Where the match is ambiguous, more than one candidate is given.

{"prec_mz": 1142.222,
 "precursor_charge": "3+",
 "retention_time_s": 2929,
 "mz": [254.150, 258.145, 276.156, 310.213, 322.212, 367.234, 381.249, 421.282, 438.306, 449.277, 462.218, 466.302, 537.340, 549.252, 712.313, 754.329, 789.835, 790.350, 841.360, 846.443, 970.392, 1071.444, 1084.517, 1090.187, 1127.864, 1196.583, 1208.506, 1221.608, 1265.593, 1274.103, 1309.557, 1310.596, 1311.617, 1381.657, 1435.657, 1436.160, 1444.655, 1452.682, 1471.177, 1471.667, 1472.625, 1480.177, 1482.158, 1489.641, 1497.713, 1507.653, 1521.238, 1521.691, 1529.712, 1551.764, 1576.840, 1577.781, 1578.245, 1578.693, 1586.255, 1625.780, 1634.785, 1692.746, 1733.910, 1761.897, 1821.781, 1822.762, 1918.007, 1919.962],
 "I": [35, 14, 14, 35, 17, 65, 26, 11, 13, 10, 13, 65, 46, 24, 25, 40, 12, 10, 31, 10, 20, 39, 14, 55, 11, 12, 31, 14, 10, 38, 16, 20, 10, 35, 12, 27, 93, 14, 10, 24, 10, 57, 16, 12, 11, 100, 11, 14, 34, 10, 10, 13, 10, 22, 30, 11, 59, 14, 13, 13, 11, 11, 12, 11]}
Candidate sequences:
- [+57.0215]-VPLVAPEDLRDDIIENAPTTHTEEYSGEEK (90%)
Mods: carbamidomethylation on the N-terminus
Intensity explained: 77%
Species: Homo sapiens
Neutral mass: 3423.644 Da
Annotated peaks:
| m/z | ion |
|---|---|
| 276.16 | y2 +EK |
| 462.22 | y4 +GE |
| 549.25 | y5 +S |
| 712.31 | y6 +Y |
| 841.36 | y7 +E |
| 970.39 | y8 +E |
| 1071.44 | y9 +T |
| 1208.51 | y10 +H |
| 1309.56 | y11 +T |
| 1507.65 | y13 +PT |
| 754.33 | y13++ |
| 1578.69 | y14 +A |
| 1692.75 | y15 +N |
| 1821.78 | y16 +E |
| 1274.10 | y22++ |
| 1444.66 | y25++ +PED |
| 1480.18 | y26++ +A |
| 1529.71 | y27++ +V |
| 1586.26 | y28++ +L |
| 1634.79 | y29++ +P |
| 1090.19 | y29+++ |
| 254.15 | b2 +[+57.0215]-VP |
| 367.23 | b3 +L |
| 466.30 | b4 +V |
| 537.34 | b5 +A |
| 1918.01 | b17 |
| 258.15 | y2-H2O |
| 1489.64 | y13-H2O |
| 1265.59 | y22-NH3++ |
| 1435.66 | y25-H2O++ |
| 1436.16 | y25-NH3++ |
| 1471.18 | y26-H2O++ |
| 1471.67 | y26-NH3++ |
| 1625.78 | y29-H2O++ |
| 438.31 | a4 |
| 310.21 | int. PLV |
| 381.25 | int. PLVA |

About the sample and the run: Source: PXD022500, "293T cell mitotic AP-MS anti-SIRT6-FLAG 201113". Origin (species): Homo sapiens. Sample details: strain: HEK293T; material: cells; treatment: paclitaxel (mitotic arrest); time: mitosis; medium: DMEM with 10% fetal bovine serum; extract: anti-FLAG immunoprecipitation, in-gel digest. Proteins were proteolysed with trypsin. Spectra from Q Exactive HF, fragmentation method HCD.